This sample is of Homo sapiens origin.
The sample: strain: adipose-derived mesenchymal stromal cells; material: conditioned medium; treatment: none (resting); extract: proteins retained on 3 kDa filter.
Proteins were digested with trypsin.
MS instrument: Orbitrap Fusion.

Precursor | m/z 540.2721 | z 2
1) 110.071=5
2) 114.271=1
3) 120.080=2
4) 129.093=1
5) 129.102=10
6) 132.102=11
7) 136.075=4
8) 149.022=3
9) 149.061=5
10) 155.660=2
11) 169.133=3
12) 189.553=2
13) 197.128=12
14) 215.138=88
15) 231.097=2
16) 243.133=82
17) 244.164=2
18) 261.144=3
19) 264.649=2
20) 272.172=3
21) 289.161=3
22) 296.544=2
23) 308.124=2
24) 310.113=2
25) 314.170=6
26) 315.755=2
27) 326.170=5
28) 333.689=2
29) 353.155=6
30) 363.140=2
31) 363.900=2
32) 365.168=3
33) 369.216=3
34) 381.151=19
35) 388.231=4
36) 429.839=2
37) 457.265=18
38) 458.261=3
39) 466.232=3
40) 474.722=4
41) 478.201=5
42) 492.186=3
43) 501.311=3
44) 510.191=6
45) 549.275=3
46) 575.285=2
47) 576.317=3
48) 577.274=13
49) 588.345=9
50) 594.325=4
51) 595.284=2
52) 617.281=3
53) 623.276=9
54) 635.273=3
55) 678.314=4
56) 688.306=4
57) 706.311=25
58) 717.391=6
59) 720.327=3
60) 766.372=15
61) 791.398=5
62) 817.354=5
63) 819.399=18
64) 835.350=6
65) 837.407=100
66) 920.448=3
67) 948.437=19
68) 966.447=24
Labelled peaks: 132.102: y1; 261.144: y2; 457.265: y4; 594.325: y5; 766.372: y7; 837.407: y8; 966.447: y9; 243.133: b2; 314.170: b3; 623.276: b6; 720.327: b7; 819.399: b8; 948.437: b9; 474.722: b9^2+; 576.317: y5-H2O; 215.138: a2; 595.284: a6; 791.398: a8; 920.448: a9; 169.133: internal-PV-CO; 197.128: internal-PV; 310.113: internal-GDH; 326.170: internal-PVE; 381.151: internal-AGDH; 110.071: H immonium
Candidates, best first:
* LEAGDHPVEL, probability 99%
Calculated mass: 1078.5295 Da; Bonds covered: 8 of 9; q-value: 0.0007; Protein: SPARC (SPARC, P09486); Taxon: Homo sapiens; Order not fixed by the main ion series: G4-D5